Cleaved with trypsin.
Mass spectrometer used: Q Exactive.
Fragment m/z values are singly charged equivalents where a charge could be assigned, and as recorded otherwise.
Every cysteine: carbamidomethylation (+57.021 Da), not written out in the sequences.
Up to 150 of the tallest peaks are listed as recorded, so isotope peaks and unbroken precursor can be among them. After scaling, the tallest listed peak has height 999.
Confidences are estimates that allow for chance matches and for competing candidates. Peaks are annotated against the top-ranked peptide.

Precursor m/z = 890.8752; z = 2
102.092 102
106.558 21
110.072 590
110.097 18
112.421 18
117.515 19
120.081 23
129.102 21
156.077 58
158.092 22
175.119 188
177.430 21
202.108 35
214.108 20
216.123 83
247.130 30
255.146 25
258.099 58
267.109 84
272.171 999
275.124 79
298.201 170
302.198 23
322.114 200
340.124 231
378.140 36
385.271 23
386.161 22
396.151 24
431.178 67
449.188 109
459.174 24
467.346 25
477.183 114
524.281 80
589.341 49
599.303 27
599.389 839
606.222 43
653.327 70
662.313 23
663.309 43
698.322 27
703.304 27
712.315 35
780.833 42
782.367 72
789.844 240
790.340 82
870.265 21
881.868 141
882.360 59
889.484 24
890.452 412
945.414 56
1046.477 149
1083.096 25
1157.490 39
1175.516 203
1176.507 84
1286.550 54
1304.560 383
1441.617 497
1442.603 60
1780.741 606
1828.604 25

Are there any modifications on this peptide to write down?
No, nothing to report.

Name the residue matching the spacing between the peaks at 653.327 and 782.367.
They sit 129.040 apart, and that matches glutamate (E) (residue mass 129.043).

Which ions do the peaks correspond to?
* 175.12 = y1
* 524.28 = y4
* 653.33 = y5
* 782.37 = y6
* 1046.48 = y8
* 1175.52 = y9
* 1304.56 = y10
* 1441.62 = y11
* 789.84 = y12^2+
* 340.12 = b3
* 477.18 = b4
* 606.22 = b5
* 158.09 = y1-NH3
* 1286.55 = y10-H2O
* 712.32 = y11-H2O^2+
* 780.83 = y12-H2O^2+
* 322.11 = b3-H2O
* 459.17 = b4-H2O
* 449.19 = a4
* 881.87 = parent-H2O^2+
* 1780.74 = parent
* 247.13 = int(HH-CO)
* 267.11 = int(HE)
* 275.12 = int(HH)
* 378.14 = int(HEE-H2O)
* 396.15 = int(HEE)
* 110.07 = H immonium
* 120.08 = F immonium
* 790.34 = y12^2+ isotope

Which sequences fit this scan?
{"SDHHEETYEEFTTR": "99%"}

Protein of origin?
Cytochrome c oxidase subunit 6, mitochondrial (DASC09_018970, A0AAV5QIE4, Saccharomycopsis crataegensis), residues 35 to 48.